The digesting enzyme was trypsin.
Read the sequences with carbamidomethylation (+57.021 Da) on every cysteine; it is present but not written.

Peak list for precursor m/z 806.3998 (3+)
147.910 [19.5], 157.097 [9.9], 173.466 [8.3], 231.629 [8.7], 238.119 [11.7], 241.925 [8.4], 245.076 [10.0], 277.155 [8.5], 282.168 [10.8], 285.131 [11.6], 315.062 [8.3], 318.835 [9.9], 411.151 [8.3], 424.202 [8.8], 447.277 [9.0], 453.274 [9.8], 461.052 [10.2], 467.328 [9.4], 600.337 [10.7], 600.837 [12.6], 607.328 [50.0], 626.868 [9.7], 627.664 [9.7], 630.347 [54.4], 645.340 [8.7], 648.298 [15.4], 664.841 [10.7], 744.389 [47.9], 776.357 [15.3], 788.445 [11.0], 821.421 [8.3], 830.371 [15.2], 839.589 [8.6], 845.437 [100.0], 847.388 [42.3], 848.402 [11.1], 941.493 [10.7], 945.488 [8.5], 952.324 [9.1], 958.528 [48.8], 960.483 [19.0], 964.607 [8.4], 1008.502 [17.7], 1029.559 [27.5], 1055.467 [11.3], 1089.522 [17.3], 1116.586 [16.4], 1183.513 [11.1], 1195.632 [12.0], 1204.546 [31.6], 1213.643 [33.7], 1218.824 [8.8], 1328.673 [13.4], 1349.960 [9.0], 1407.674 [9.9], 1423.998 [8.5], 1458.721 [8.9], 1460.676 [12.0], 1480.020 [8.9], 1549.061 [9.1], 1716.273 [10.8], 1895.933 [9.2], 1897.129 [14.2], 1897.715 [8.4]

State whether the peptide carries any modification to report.
No.

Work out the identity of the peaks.
231.629,y4 2+
630.347,y6 +PA
744.389,y7 +N
845.437,y8 +T
958.528,y9 +I
1029.559,y10 +A
1116.586,y11 +S
1213.643,y12 +P
607.328,y12 2+
1328.673,y13 +D
664.841,y13 2+
821.421,y16 2+ +AIE
277.155,b2 +YL
648.298,b5 +NEQ
776.357,b6 +Q
847.388,b7 +A
960.483,b8 +I
1089.522,b9 +E
1204.546,b10 +D
941.493,y9-NH3
1195.632,y12-H2O
830.371,b7-NH3
245.076,internal-ED

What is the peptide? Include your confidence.
  YLNEQQAIEDPSAITNPADSLK (secure, 99%)

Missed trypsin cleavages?
No site was missed.

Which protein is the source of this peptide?
Lipoprotein (cbdbA227, A0A916KLR5), residues 203 to 224.